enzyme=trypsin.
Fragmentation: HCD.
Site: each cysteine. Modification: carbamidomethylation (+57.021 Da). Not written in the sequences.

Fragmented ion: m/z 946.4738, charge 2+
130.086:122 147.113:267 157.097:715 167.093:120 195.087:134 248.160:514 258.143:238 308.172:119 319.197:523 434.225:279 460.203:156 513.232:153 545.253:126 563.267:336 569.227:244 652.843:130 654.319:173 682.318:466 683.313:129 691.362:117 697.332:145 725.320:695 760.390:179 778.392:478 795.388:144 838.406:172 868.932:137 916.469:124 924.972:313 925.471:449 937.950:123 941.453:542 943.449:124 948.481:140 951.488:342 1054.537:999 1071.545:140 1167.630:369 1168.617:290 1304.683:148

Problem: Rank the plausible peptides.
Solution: (carb)-ITDSAGHILYSKEDATK
Posterior probability: 0.99
Competing matches: none

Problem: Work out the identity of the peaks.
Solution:
130.086,y1-NH3
147.113,y1
157.097,b1
167.093,internal GH-CO
195.087,internal GH
248.160,y2
258.143,b2
308.172,internal GHI
319.197,y3
434.225,y4
460.203,b4
513.232,b5-H2O
545.253,y5-H2O
563.267,y5
652.843,y11^2+
691.362,y6
725.320,b7
760.390,y14^2+
778.392,y7
838.406,b8
937.950,parent-NH3^2+
941.453,y8
951.488,b9
1054.537,y9
1167.630,y10
1304.683,y11

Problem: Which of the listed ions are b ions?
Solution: b1, b2, b4, b7, b8 and b9.

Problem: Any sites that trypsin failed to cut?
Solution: missed=1; after K12.

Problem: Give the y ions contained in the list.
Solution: y1, y2, y3, y4, y5, y6, y7, y8, y9, y10, y11 and y14.